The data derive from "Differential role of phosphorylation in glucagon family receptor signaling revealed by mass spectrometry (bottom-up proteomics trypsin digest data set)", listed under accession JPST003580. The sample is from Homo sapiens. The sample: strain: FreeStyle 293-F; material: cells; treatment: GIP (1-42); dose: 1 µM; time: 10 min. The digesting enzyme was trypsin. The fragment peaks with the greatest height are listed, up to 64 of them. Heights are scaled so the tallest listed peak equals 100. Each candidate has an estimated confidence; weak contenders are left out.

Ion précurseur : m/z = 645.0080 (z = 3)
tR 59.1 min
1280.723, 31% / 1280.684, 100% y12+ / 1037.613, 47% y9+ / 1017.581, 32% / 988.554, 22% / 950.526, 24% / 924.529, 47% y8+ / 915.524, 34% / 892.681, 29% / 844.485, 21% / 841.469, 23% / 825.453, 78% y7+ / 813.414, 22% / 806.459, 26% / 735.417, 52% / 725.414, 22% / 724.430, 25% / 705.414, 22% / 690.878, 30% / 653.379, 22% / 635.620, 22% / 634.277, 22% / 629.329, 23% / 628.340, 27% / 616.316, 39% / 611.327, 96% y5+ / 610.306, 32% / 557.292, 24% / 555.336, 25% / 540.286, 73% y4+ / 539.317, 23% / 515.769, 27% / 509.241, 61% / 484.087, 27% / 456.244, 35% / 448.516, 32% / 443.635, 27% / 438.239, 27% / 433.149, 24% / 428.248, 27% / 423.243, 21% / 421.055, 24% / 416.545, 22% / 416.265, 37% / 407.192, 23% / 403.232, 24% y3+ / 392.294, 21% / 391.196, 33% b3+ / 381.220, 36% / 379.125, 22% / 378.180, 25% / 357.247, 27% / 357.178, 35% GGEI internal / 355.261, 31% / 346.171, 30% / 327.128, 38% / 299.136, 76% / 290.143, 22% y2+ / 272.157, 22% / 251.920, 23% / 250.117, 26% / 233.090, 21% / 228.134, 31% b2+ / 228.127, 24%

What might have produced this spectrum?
{"LNYYVGGEIVTIAHLDR": "99%"}

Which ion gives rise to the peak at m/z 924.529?
m/z 924.529 is identified as y8+, representing the last 8 residues (VTIAHLDR), charge 1+.

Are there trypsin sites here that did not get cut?
No site was missed.

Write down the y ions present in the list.
y2, y3, y4, y5, y7, y8, y9 and y12.

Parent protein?
Coatomer subunit beta' (COPB2, P35606), residues 543 to 559.